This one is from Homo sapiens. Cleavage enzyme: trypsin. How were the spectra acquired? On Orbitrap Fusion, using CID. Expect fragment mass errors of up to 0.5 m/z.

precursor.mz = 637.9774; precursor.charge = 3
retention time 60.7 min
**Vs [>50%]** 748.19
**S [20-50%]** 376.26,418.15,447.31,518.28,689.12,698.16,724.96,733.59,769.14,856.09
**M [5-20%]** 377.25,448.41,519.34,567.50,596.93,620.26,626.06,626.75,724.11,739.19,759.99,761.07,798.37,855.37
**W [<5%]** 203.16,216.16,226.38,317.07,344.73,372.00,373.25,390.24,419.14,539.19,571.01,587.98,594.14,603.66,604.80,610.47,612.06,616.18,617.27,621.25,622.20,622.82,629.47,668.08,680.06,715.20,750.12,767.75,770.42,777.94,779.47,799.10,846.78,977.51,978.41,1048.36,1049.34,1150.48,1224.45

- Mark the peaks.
  376.26 [y1 +K[+229.1629]], 447.31 [y2 +A], 518.28 [y3 +A], 344.73 [y4(2+) +K[+42.0106]], 567.50 [y8(2+)], 748.19 [y11(2+) +PTY], 798.37 [y12(2+) +T], 855.37 [y13(2+) +N], 203.16 [b1 +[+42.0106]-C[+57.0215]], 317.07 [b2 +N], 418.15 [b3 +T], 616.18 [b5 +PT], 779.47 [b6 +Y], 1224.45 [b10], 698.16 [b11(2+) +K[+42.0106]], 733.59 [b12(2+) +A], 769.14 [b13(2+) +A], 724.11 [b12-18(2+)], 759.99 [b13-18(2+)], 377.25 [y1 13C], 419.14 [b3 13C], 448.41 [y2 13C], 519.34 [y3 13C]

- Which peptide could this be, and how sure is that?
  [+42.0106]-C[+57.0215]NTPTYC[+57.0215]DLGK[+42.0106]AAK[+229.1629]
Confidence in the match: 0.99
Other candidates: none found